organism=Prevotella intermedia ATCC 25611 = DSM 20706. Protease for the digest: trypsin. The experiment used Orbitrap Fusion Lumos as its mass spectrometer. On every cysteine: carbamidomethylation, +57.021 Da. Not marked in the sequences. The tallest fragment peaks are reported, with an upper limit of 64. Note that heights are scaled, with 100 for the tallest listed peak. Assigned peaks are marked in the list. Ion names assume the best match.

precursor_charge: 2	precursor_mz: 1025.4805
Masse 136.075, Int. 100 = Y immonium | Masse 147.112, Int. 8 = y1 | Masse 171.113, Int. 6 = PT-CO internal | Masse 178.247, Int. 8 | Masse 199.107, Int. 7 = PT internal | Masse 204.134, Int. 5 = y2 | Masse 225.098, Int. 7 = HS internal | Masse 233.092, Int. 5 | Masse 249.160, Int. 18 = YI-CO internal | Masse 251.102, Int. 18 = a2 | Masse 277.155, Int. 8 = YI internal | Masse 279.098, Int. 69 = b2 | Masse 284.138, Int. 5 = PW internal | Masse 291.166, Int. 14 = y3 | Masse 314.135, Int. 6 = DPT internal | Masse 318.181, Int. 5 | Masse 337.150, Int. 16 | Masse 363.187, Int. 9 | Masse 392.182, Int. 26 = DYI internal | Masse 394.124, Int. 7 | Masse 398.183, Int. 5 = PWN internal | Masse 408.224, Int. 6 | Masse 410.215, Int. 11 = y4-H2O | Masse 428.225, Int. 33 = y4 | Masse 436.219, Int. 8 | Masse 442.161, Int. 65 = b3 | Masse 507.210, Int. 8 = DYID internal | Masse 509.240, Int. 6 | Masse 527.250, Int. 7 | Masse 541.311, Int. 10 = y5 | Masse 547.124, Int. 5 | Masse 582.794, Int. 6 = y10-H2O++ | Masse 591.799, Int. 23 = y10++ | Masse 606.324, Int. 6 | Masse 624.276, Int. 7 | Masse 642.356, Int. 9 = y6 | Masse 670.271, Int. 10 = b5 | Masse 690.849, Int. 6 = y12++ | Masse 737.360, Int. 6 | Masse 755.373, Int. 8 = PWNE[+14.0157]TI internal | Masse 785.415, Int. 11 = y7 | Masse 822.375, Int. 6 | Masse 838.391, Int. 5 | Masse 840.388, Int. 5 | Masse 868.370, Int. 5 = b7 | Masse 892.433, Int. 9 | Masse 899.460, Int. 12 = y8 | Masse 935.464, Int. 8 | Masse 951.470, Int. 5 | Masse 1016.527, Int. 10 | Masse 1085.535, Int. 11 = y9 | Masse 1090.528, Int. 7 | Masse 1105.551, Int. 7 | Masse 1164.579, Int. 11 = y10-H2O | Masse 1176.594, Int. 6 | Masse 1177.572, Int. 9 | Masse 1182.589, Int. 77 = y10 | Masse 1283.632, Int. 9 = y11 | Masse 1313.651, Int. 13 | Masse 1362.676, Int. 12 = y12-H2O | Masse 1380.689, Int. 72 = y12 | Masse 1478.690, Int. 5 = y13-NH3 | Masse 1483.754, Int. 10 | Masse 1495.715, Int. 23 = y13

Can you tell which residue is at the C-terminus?
K, lysine.

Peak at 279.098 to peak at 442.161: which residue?
The gap amounts to 163.063; the matching residue is tyrosine (Y) at residue mass 163.063.

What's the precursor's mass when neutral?
The m/z less the proton mass (1.00728), all multiplied by 2, is 2048.946 Da.

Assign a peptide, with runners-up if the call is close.
YDYIDPTPWNE[+14.0157]TIHSGK
Assignment confidence: fairly high, 90%
Lower-ranked matches: nothing close

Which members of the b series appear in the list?
b2, b3, b5 and b7.

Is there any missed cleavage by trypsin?
None present.

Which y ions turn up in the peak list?
y1, y2, y3, y4, y5, y6, y7, y8, y9, y10, y11, y12 and y13.

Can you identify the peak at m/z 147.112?
m/z 147.112 is y1: the last residue (K), charge 1+.